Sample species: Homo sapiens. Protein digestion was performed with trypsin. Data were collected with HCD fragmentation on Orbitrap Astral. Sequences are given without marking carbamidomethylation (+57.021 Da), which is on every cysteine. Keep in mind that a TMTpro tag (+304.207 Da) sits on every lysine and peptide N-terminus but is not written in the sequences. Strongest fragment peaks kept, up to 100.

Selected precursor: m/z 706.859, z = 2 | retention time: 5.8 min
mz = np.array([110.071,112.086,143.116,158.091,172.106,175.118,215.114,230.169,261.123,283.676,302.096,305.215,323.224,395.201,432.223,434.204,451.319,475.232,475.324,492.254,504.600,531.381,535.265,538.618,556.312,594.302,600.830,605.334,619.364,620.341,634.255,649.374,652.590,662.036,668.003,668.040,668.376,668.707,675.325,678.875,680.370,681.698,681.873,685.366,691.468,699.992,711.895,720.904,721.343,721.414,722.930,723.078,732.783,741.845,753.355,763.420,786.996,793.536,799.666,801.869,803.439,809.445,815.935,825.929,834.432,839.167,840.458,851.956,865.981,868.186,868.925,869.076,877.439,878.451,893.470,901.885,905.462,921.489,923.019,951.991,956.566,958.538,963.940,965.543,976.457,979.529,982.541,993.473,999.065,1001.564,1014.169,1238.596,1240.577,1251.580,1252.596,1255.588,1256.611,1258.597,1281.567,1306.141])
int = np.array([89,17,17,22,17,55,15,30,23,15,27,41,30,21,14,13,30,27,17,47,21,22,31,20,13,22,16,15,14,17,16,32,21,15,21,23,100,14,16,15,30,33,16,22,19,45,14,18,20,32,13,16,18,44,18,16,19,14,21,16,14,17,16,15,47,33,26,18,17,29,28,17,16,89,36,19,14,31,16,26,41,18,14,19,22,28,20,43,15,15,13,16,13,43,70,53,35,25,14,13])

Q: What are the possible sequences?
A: DDWTVPYGR (high, 99%)

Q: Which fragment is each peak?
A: 175.118 = y(1) +R, 395.201 = y(3) +YG, 492.254 = y(4) +P, 878.451 = y(7) +WTV, 993.473 = y(8) +D, 535.265 = b(2) +DD, 721.343 = b(3) +W, 1238.596 = b(8), 158.091 = y(1)-NH3, 215.114 = y(2)-NH3, 475.232 = y(4)-NH3, 112.086 = imm R-NH3, 305.215 = intact tag

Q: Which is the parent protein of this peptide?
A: L-amino-acid oxidase (IL4I1, Q96RQ9), residues 467 to 475.